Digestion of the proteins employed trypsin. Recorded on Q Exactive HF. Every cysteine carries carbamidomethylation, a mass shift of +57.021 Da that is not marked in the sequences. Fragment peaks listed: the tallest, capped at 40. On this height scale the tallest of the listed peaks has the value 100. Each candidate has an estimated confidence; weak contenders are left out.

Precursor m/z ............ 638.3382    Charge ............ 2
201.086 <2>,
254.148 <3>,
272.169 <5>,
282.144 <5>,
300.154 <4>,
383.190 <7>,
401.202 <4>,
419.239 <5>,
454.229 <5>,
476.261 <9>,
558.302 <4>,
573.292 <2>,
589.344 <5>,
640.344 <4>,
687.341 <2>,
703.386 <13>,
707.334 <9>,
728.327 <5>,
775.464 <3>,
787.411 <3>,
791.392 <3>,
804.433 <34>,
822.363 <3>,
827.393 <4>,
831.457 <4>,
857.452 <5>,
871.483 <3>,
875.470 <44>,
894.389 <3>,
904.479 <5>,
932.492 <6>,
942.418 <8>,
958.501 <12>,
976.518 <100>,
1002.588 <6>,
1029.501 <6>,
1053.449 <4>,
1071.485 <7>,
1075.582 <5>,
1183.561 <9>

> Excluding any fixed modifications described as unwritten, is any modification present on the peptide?
Yes, the peptide bears acetylation on the N-terminus.

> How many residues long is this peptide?
Its length is 12 residues.

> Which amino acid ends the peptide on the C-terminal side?
Arginine, written R.

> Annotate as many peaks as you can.
201.086: b2, 272.169: y2, 282.144: b3-H2O, 300.154: b3, 383.190: b4-H2O, 401.202: b4, 419.239: y3, 454.229: b5-H2O, 476.261: y4, 589.344: y5, 703.386: y6, 787.411: y7-NH3, 804.433: y7, 875.470: y8, 958.501: y9-H2O, 976.518: y9, 1075.582: y10

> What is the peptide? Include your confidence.
1. (+42.01)-ASVTATNLGFPR: high, 99%

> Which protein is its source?
5-methyltetrahydropteroyltriglutamate--homocysteine S-methyltransferase (PPAR00522_LOCUS6265, A0A7S0UVU7, Polytomella parva), residues 2 to 13; number of other genes with the same peptide: 1.